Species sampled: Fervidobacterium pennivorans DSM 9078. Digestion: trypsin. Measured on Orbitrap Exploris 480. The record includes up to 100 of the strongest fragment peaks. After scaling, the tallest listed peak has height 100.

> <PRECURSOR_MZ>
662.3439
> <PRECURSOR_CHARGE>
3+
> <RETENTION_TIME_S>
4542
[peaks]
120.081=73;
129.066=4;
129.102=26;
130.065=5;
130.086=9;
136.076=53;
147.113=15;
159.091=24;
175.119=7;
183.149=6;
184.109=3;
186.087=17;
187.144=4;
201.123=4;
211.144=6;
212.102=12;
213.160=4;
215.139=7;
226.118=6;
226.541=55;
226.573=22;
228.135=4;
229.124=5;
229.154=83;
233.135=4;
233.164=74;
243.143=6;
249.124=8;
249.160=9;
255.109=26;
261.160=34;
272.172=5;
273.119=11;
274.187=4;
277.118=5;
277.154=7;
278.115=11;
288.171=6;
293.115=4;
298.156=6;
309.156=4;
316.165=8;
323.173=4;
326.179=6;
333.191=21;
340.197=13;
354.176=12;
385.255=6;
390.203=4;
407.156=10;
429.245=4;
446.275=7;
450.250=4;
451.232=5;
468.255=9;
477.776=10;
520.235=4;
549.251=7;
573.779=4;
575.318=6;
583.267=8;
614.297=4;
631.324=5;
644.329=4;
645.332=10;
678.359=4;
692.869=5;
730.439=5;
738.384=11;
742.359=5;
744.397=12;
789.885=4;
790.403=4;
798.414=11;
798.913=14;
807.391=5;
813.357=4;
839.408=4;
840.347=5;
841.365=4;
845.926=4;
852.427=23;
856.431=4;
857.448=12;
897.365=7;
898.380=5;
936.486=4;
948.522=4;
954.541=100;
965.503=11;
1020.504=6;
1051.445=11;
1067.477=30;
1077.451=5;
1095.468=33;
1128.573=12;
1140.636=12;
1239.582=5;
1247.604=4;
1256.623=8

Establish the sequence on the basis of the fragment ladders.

Precursor (3+) at m/z 662.3439: neutral mass 1984.010 Da.

y ions: C-terminus first, starting mass water plus a proton (19.018):
y1 147.113: +128.095 = K
y2 333.191: +186.078 = W
y3 446.275: +113.084 = L/I
y4 575.318: +129.043 = E
y5 738.384: +163.066 = Y
y6 852.427: +114.043 = N
y7 965.503: +113.076 = L/I
y8 1128.573: +163.070 = Y
y9 1256.623: +128.050 = Q
MH+ exceeds the last y ion by 728.39, corresponding to a gap, not read here

Beginning at a proton (1.007), read the b ions from the N-terminus:
b2 261.160: +260.153 = a gap, perhaps F + L/I
b3 390.203: +129.043 = E
b 857.448: +467.245 = a gap, not read here
b 1020.504: +163.056 = Y

The complement of y 1256.623 lies 339.20 from b 390.203: a gap, not read here

Combined: [gap 260.153]E[gap 339.20]QYLNYELWK. These steps give only the mass of each gap. L = Leu or Ile.

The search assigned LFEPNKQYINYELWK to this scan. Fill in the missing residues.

- LF: calculated 260.152, observed 260.153
- PNK: calculated 339.191, observed 339.20
Peptide mass: 1984.009 Da (calculated).

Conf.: high, 99%
Fragment matches:
233.164,a2
120.081,immonium F
136.076,immonium Y
261.160,b2
129.102,y1-H2O
159.091,immonium W
852.427,y6
333.191,y2
147.113,y1
798.913,y12²⁺ 13C
340.197,int. PNK
857.448,b7
1128.573,y8
798.414,y12²⁺
738.384,y5
965.503,y7
407.156,int. NYE
130.086,y1-NH3
468.255,int. PNKQ
316.165,y2-NH3
1256.623,y9
446.275,y3
1020.504,b8
575.318,y4
631.324,int. PNKQY
692.869,y10²⁺
429.245,y3-NH3
390.203,b3